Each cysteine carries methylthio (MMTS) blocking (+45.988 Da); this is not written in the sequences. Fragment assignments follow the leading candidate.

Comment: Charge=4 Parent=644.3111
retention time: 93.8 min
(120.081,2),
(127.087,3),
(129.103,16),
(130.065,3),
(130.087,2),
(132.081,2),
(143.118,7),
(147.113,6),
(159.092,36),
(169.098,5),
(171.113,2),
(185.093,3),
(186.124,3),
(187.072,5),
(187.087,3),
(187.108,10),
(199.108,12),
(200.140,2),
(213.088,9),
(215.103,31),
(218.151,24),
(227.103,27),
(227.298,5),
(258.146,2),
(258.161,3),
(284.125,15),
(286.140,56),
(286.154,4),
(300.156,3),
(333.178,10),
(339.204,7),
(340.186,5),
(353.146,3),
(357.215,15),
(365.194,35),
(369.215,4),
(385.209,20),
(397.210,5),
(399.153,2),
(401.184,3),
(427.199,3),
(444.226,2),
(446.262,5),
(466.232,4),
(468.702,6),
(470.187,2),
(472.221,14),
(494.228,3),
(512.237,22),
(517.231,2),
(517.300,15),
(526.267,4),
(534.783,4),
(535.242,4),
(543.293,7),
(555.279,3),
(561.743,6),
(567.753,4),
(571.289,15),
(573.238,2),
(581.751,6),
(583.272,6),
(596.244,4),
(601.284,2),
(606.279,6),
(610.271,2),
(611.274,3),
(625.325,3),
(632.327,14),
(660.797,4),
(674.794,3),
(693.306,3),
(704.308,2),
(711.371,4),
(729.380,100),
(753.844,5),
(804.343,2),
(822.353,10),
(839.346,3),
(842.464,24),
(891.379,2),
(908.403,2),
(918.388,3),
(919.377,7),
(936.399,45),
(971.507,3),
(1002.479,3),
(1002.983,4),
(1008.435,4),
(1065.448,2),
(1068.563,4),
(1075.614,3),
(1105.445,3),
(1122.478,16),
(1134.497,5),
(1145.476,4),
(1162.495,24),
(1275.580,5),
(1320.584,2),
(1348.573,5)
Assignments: {"y1-H2O+": 129.103, "y1-NH3+": 130.087, "internal AV-CO": 143.118, "y1+": 147.113, "imm(W)": 159.092, "internal AV": 171.113, "internal PD-CO": 185.093, "internal DA": 187.072, "a2+": 187.108, "internal PE-CO": 199.108, "y2-H2O+": 200.140, "internal PD": 213.088, "b2+": 215.103, "y2+": 218.151, "internal PE": 227.103, "a3+": 258.146, "internal VW-CO": 258.161, "internal PDA": 284.125, "b3+": 286.140, "internal VW": 286.154, "internal DAL": 300.156, "y3+": 333.178, "internal PEL": 340.186, "a4+": 357.215, "y7++": 365.194, "b4+": 385.209, "internal LPDA": 397.210, "y4+": 446.262, "internal ENPE": 470.187, "internal DAVW": 472.221, "internal PDALD": 512.237, "y5+": 517.300, "y10-NH3++": 526.267, "y10++": 534.783, "internal PGWGH": 535.242, "a5+": 543.293, "b5+": 571.289, "internal PDALDA": 583.272, "internal PGWGHA": 606.279, "y6+": 632.327, "y7-H2O+": 711.371, "y7+": 729.380, "b14++": 753.844, "y8+": 842.464, "y9+": 971.507, "y19++": 1002.479, "y19++ isotope": 1002.983, "y10+": 1068.563}
Hits:
1. VDAVWPGWGHASENPELPDALDAK [0.99]
Elemental formula: C116H168N30O37
Bond coverage: 14 of 23
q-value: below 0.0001
Order not fixed by the main ion series: V1-D2, P6-N14

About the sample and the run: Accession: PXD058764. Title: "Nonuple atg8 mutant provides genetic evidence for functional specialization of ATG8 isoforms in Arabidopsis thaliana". Species of origin: Arabidopsis thaliana. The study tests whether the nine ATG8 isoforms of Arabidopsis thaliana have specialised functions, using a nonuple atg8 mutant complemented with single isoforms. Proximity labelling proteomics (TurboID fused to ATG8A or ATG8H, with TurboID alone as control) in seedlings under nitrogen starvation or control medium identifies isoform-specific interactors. Recorded for this sample: strain: Col-0; material: seedlings, 7-day-old; extract: streptavidin pull-down of biotinylated proteins, on-bead trypsin digest. Enzyme: trypsin. Precursors were fragmented using HCD; instrument: Orbitrap Exploris 480.